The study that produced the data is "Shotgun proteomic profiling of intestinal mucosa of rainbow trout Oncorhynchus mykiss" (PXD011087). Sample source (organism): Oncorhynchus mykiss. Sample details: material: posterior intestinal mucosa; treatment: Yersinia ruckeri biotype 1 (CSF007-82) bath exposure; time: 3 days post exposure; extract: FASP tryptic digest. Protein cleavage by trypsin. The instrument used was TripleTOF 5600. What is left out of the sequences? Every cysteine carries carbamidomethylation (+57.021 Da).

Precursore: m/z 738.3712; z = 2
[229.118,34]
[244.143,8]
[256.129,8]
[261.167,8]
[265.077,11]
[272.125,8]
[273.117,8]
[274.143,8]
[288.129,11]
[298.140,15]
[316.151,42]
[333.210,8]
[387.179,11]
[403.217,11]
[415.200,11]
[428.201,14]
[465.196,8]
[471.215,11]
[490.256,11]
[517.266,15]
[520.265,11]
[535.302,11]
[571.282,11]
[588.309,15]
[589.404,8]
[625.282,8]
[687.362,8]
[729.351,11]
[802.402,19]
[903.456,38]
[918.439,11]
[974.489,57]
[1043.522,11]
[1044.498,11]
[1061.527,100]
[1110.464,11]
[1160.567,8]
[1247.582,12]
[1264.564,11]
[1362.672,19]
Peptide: IDSVSATDVANAANK (99%)
Mods: none | Elemental formula: C60H102N18O25 | Monoisotopic mass: 1474.7264 Da | Mass error: +1.0 ppm | Explained intensity: 61% | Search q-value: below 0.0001 | Order not shown by the fragments: D8-V9, N11-K15
Assigned peaks: 517.266 y5, 588.309 y6, 802.402 y8, 903.456 y9, 974.489 y10, 1061.527 y11, 1362.672 y14, 229.118 b2, 316.151 b3, 571.282 y6-NH3, 1043.522 y11-H2O, 1044.498 y11-NH3, 298.140 b3-H2O, 729.351 parent-H2O²⁺